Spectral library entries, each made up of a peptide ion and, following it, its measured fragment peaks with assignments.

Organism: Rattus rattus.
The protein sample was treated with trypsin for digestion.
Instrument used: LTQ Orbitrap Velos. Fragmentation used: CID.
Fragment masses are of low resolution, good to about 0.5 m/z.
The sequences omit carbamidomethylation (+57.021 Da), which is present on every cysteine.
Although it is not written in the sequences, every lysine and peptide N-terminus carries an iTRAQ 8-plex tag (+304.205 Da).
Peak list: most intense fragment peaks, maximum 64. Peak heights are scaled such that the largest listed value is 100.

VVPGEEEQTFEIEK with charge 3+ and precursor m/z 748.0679
322.3 = 28
323.3 = 5
404.4 = 37 "b1"
405.4 = 5 "b1 isotope"
451.4 = 43 "y1"
452.4 = 7 "y1 isotope"
502.4 = 6
503.4 = 100 "b2"
504.4 = 17 "b2 isotope"
562.4 = 21 "y2-H2O"
579.3 = 5
580.4 = 89 "y2"
581.4 = 17 "y2 isotope"
628.6 = 37 "b9-H2O++"
637.4 = 24 "b9++"
638.0 = 16
670.4 = 8
676.5 = 11 "y3-NH3"
677.5 = 8
693.5 = 51 "y3"
694.5 = 13 "y3 isotope"
702.2 = 35 "b10-H2O++"
703.1 = 5
720.5 = 7
753.4 = 9
766.7 = 15 "b11-H2O++"
772.4 = 6
775.7 = 33 "b11++"
776.5 = 8
786.6 = 6 "b5"
804.6 = 6 "y4-H2O"
822.6 = 43 "y4"
823.6 = 18 "y4 isotope"
832.2 = 17 "b12++"
852.4 = 5
861.8 = 6
869.0 = 26
869.7 = 15
870.7 = 20 "y12++"
871.6 = 5
890.7 = 59
896.7 = 9 "b13++"
915.6 = 8 "b6"
920.2 = 6 "y13++"
965.3 = 6
969.7 = 45 "y5"
970.6 = 17 "y5 isotope"
1010.8 = 8
1011.8 = 13
1012.8 = 16
1013.6 = 7
1044.6 = 8 "b7"
1047.4 = 35
1048.5 = 14
1146.6 = 9
1147.5 = 6
1160.5 = 5
1172.7 = 11 "b8"
1173.7 = 6 "b8 isotope"
1255.6 = 5
1273.6 = 10 "b9"
1274.6 = 6 "b9 isotope"
1289.5 = 6
1420.7 = 6 "b10"
Estimated probability: 0.90

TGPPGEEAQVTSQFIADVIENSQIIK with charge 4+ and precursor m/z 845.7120
305.3 = 7
388.3 = 6
406.3 = 18 "b1"
451.4 = 56 "y1"
452.4 = 9 "y1 isotope"
463.3 = 16 "b2"
486.7 = 12
522.2 = 20
522.8 = 10
564.4 = 71 "y2"
565.4 = 16 "y2 isotope"
577.2 = 10
586.4 = 24 "b9++"
636.0 = 94 "b10++"
636.9 = 9
677.6 = 33 "y3"
678.6 = 9 "y3 isotope"
686.4 = 17 "a5 or b11++"
687.1 = 16
709.5 = 9
712.0 = 12
714.6 = 8 "b5"
721.1 = 14
766.4 = 12
767.8 = 16
785.6 = 7
805.6 = 12 "y4"
814.9 = 6
867.7 = 61 "b14++"
868.6 = 8
889.5 = 7
892.7 = 8 "y5"
897.8 = 18 "y13++"
924.3 = 22 "b15++"
928.2 = 6
934.2 = 7
952.8 = 6 "y14-H2O++"
959.9 = 14 "b16++"
961.9 = 20 "y14++"
970.6 = 7
971.6 = 6
972.5 = 28 "b7"
973.6 = 10 "b7 isotope"
1005.4 = 28 "y15++"
1006.4 = 15
1007.9 = 6
1017.0 = 8 "b17++"
1043.6 = 20 "b8"
1044.6 = 13 "b8 isotope"
1046.9 = 11
1056.0 = 100 "y16++"
1056.7 = 31
1066.9 = 22 "b18++"
1083.6 = 10
1105.1 = 9 "y17++"
1105.9 = 29
1123.3 = 13 "b19++"
1135.7 = 14 "y7"
1169.4 = 20 "y18++"
1170.5 = 8
1171.6 = 23 "b9"
1172.6 = 12 "b9 isotope"
1270.6 = 10 "b10"
1660.8 = 7
Estimated probability: 0.99

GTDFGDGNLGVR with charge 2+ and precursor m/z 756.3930
362.3 = 8 "b1"
376.4 = 3
444.4 = 3 "y4"
445.3 = 5 "b2-H2O"
463.3 = 4 "b2"
560.4 = 4 "b3-H2O"
577.4 = 5
578.3 = 48 "b3"
579.3 = 3 "b3 isotope"
597.2 = 5
598.4 = 3
615.4 = 100 "y6"
616.4 = 10 "y6 isotope"
626.4 = 2
654.6 = 8
681.7 = 2
685.5 = 4
690.7 = 2
695.6 = 3
697.4 = 3 "a4"
698.5 = 6
703.5 = 4
720.2 = 2
723.5 = 5
724.8 = 8
725.5 = 10 "b4"
727.5 = 6
730.4 = 3 "y7"
732.0 = 4
782.5 = 4 "b5"
787.5 = 8 "y8"
843.8 = 2
879.5 = 4 "b6-H2O"
896.6 = 4
897.5 = 51 "b6"
898.5 = 7 "b6 isotope"
916.4 = 3 "y9-H2O"
920.1 = 2
934.6 = 65 "y9"
935.6 = 12 "y9 isotope"
956.7 = 4
957.6 = 4
1049.6 = 8 "y10"
1050.5 = 2
1068.5 = 5 "b8"
1150.6 = 7 "y11"
1163.6 = 2 "b9-H2O"
1181.7 = 3 "b9"
1189.6 = 8
1190.6 = 3
1205.7 = 3
1206.6 = 4
1207.6 = 55
1208.6 = 15
1238.7 = 3 "b10"
1291.6 = 4
1292.7 = 3
1293.7 = 7
1337.7 = 4 "b11"
1345.8 = 2
1351.8 = 3
1365.7 = 3
1367.8 = 5
1369.8 = 3
Estimated probability: 0.99